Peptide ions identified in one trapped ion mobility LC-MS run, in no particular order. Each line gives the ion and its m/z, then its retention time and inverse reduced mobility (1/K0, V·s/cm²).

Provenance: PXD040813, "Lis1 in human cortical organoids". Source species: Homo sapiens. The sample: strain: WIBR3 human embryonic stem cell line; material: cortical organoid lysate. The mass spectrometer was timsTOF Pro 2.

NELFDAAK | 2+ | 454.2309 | 26.1 min | 0.778
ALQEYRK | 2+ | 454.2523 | 3.4 min | 0.784
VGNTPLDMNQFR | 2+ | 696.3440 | 46.3 min | 0.928
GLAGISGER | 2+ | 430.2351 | 16.6 min | 0.750
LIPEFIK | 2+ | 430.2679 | 49.6 min | 0.765
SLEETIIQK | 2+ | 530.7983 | 33.3 min | 0.837
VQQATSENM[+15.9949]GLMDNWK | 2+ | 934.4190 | 39.9 min | 1.031
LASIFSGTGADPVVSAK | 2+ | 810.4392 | 55.5 min | 1.000
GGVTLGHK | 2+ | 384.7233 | 3.2 min | 0.722
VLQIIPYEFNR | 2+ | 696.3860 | 64.1 min | 0.937
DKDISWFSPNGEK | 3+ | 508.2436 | 41.5 min | 0.737
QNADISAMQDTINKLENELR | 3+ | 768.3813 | 79.5 min | 0.870
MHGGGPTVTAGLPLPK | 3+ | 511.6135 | 44.4 min | 0.805
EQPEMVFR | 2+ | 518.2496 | 32.9 min | 0.798
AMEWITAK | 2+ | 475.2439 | 37.4 min | 0.763
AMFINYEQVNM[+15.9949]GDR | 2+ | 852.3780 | 47.7 min | 1.027
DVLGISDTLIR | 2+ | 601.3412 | 65.7 min | 0.880
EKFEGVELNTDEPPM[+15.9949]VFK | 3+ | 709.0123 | 56.2 min | 0.859
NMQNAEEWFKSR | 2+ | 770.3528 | 38.7 min | 0.988
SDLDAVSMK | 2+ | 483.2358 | 26.1 min | 0.795
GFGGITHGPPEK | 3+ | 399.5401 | 18.3 min | 0.645
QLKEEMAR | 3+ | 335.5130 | 6.1 min | 0.676
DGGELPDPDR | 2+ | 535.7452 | 22.9 min | 0.814
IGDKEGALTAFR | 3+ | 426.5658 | 31.3 min | 0.705
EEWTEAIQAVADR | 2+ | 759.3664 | 60.2 min | 0.988
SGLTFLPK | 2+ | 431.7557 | 44.4 min | 0.747
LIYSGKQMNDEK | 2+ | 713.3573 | 14.7 min | 1.000